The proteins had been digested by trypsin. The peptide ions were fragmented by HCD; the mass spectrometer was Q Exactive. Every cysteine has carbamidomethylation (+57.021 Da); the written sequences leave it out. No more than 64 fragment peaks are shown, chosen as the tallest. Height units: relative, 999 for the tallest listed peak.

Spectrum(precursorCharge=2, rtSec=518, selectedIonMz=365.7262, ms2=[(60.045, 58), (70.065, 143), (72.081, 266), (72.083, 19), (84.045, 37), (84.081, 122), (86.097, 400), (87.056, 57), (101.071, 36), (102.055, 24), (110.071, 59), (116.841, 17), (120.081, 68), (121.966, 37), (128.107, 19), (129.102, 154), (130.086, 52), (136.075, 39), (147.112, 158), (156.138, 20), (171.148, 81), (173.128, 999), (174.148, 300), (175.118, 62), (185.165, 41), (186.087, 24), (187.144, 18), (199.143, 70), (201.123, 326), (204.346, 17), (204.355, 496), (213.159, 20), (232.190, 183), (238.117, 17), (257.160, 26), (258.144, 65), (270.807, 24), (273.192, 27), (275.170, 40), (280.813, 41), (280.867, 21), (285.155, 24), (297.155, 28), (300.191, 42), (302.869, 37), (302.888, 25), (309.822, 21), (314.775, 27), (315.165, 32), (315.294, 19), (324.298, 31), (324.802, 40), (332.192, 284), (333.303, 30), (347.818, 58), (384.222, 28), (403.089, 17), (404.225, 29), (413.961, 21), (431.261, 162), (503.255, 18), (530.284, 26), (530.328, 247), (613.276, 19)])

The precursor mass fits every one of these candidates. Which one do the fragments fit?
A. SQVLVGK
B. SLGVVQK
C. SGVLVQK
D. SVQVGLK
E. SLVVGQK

Select E (SLVVGQK).

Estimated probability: 99%
Peak annotations: 147.112 -> y1, 275.170 -> y2, 332.192 -> y3, 431.261 -> y4, 530.328 -> y5, 201.123 -> b2, 300.191 -> b3, 129.102 -> y1-H2O, 130.086 -> y1-NH3, 257.160 -> y2-H2O, 258.144 -> y2-NH3, 315.165 -> y3-NH3, 60.045 -> a1, 173.128 -> a2, 171.148 -> int. VV-CO, 185.165 -> int. LV-CO, 186.087 -> int. GQ, 199.143 -> int. VV, 213.159 -> int. LV, 285.155 -> int. VGQ, 384.222 -> int. VVGQ, 72.081 -> immonium V, 84.045 -> immonium Q-NH3, 84.081 -> immonium K-NH3, 86.097 -> immonium L/I, 101.071 -> immonium Q